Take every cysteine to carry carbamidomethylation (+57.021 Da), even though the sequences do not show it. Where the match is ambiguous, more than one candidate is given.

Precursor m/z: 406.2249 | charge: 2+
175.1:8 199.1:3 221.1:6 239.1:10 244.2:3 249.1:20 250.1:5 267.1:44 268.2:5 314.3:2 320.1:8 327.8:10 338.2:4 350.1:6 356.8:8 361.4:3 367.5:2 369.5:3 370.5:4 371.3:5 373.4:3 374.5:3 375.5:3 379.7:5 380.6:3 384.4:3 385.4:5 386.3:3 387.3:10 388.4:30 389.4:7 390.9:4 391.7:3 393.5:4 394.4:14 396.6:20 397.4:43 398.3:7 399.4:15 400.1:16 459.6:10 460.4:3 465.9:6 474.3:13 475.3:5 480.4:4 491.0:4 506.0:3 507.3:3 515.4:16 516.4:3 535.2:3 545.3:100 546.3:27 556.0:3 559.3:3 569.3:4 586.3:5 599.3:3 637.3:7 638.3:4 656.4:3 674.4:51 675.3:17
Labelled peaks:
175.1 y1
387.3 y3
474.3 y4
545.3 y5
674.4 y6
267.1 b2
637.3 b6
656.4 y6-H2O
249.1 b2-H2O
320.1 b3-H2O
239.1 a2
397.4 precursor-H2O^2
475.3 y4 isotope
546.3 y5 isotope
675.3 y6 isotope
Top candidate: HEASVLR
Confidence: confident
PTMs: none | Molecular formula: C34H58N12O11 | Matched intensity: 55% | Bond coverage: 5 of 6 | Precursor neutral mass: 810.435 Da | Order taken from the database: V5-L6

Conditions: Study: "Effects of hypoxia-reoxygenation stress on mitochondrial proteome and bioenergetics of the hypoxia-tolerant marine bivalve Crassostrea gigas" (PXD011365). The sample comes from Magallana gigas. Proteolytic enzyme: trypsin. Fragment masses are of low resolution, good to about 0.5 m/z.